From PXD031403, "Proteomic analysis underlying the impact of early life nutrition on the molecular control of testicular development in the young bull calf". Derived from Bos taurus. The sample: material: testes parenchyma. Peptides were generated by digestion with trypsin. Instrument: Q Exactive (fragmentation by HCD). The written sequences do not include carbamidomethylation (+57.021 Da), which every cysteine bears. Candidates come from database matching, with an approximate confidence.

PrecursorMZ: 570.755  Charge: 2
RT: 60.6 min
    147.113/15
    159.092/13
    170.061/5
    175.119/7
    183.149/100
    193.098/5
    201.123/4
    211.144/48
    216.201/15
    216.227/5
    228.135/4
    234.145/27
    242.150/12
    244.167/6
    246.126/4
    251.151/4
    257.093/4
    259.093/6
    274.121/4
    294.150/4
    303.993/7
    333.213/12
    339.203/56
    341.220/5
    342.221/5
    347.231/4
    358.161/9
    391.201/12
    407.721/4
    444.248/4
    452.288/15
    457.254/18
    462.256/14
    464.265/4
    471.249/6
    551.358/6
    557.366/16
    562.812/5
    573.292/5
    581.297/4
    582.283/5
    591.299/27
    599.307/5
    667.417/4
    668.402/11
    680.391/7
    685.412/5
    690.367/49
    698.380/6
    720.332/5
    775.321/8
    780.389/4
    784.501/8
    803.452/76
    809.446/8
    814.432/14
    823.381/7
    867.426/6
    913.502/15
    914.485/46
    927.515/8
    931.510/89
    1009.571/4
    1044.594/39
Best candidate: WSFDDVPM[Oxidation]K - 55% / none of these - 45%
Identified fragments:
    147.113/15 "y1"
    159.092/13 "Imm-W"
    170.061/5 "n/a"
    175.119/7 "n/a"
    183.149/100 "n/a"
    193.098/5 "n/a"
    201.123/4 "n/a"
    211.144/48 "n/a"
    216.201/15 "n/a"
    216.227/5 "n/a"
    228.135/4 "n/a"
    234.145/27 "n/a"
    242.150/12 "n/a"
    244.167/6 "n/a"
    246.126/4 "a2"
    251.151/4 "n/a"
    257.093/4 "n/a"
    259.093/6 "n/a"
    274.121/4 "b2"
    294.150/4 "y2"
    303.993/7 "n/a"
    333.213/12 "n/a"
    339.203/56 "n/a"
    341.220/5 "n/a"
    342.221/5 "n/a"
    347.231/4 "n/a"
    358.161/9 "n/a"
    391.201/12 "y3"
    407.721/4 "n/a"
    444.248/4 "n/a"
    452.288/15 "n/a"
    457.254/18 "n/a"
    462.256/14 "n/a"
    464.265/4 "n/a"
    471.249/6 "n/a"
    551.358/6 "n/a"
    557.366/16 "n/a"
    562.812/5 "n/a"
    573.292/5 "n/a"
    581.297/4 "n/a"
    582.283/5 "n/a"
    591.299/27 "n/a"
    599.307/5 "n/a"
    667.417/4 "n/a"
    668.402/11 "n/a"
    680.391/7 "n/a"
    685.412/5 "n/a"
    690.367/49 "n/a"
    698.380/6 "n/a"
    720.332/5 "y6"
    775.321/8 "n/a"
    780.389/4 "n/a"
    784.501/8 "n/a"
    803.452/76 "n/a"
    809.446/8 "n/a"
    814.432/14 "n/a"
    823.381/7 "n/a"
    867.426/6 "n/a"
    913.502/15 "n/a"
    914.485/46 "n/a"
    927.515/8 "n/a"
    931.510/89 "n/a"
    1009.571/4 "n/a"
    1044.594/39 "n/a"